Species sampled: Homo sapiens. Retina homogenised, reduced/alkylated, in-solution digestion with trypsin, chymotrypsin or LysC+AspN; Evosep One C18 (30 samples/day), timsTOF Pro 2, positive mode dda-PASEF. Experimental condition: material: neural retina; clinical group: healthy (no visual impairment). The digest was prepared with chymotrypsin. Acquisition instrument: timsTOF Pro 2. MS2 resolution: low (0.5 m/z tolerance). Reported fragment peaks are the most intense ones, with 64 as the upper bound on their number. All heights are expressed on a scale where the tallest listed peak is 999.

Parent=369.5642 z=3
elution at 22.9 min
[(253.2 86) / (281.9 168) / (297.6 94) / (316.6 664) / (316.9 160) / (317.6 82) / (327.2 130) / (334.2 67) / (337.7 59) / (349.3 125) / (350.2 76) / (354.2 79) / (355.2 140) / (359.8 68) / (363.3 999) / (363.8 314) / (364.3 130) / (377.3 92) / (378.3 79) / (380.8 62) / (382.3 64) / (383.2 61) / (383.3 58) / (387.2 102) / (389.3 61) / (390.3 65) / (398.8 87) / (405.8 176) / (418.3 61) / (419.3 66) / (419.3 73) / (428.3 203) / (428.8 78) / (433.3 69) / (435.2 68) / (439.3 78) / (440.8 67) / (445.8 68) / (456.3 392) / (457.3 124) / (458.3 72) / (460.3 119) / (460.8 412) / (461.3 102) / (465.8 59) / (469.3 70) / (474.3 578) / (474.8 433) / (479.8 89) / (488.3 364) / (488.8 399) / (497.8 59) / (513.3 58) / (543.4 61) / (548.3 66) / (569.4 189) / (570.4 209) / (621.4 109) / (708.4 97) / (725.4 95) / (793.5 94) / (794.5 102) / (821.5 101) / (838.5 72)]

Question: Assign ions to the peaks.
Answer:
y(3) +IHL	382.3
b(3) +GLR	327.2
b(4) +E	456.3
b(5) +I	569.4
b(6) +R	725.4
b(6)²⁺	363.3
b(7) +I	838.5
b(8)²⁺ +H	488.3
b(4) 13C	457.3

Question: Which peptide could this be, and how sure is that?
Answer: GLREIRIHL
Chance of being right: 99%
Could also be: none close

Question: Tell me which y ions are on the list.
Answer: y3.

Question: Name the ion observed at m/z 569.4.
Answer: What appears at m/z 569.4 is b(5), namely the first 5 residues (GLREI), charge 1+.